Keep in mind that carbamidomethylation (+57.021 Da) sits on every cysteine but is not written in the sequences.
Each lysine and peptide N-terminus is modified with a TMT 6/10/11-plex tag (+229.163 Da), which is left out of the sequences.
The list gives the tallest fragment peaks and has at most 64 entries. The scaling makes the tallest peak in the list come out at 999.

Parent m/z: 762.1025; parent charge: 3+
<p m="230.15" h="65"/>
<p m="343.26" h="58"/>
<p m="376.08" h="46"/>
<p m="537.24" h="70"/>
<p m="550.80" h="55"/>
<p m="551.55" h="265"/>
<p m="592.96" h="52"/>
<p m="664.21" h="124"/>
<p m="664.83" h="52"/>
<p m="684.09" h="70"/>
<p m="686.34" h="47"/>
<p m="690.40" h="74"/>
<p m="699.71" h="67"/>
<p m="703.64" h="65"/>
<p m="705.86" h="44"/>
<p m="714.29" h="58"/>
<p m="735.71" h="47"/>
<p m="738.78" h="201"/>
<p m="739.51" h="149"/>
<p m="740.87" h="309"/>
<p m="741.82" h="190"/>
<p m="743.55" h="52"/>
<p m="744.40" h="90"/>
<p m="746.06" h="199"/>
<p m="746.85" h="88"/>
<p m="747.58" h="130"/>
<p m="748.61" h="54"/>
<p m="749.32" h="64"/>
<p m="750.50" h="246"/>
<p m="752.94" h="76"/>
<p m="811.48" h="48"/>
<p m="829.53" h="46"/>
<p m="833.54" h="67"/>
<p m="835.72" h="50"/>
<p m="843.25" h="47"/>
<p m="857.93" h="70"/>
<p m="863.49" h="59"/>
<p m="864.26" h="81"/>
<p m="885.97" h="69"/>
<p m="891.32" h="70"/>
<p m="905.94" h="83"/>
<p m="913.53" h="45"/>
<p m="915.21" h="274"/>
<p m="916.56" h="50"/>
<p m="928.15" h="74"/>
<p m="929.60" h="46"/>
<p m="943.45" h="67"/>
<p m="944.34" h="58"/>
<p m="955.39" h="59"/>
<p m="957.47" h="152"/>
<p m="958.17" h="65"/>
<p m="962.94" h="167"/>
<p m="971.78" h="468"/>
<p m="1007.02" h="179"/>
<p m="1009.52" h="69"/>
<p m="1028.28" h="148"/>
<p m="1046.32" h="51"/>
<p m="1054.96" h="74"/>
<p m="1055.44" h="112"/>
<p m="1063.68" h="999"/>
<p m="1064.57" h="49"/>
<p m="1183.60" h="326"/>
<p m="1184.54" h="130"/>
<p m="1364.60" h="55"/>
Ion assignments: 971.78 [y15++ or b13++]; 1183.60 [y11+]; 915.21 [b12++]; 551.55 [b5++]; 750.50 [b9++]; 1007.02 [b14++]; 957.47 [y9+]; 1184.54 [y11+ M+1]; 664.21 [b7++]; 1055.44 [b15++]; 744.40 [b4+]; 905.94 [b12-H2O++]; 864.26 [y13++]; 928.15 [y14++]; 857.93 [b11++]
Best hit: ISQWKPEATTNNIAPR
Probability: 0.99
PTMs: only the fixed ones
Theoretical neutral mass: 2283.2741 Da
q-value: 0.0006
Species: Escherichia coli

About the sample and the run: In terms of species, the sample is from Escherichia coli. Cleavage enzyme: trypsin. Acquired on Orbitrap Fusion with CID. Low-resolution MS/MS; allow 0.5 m/z on fragment masses.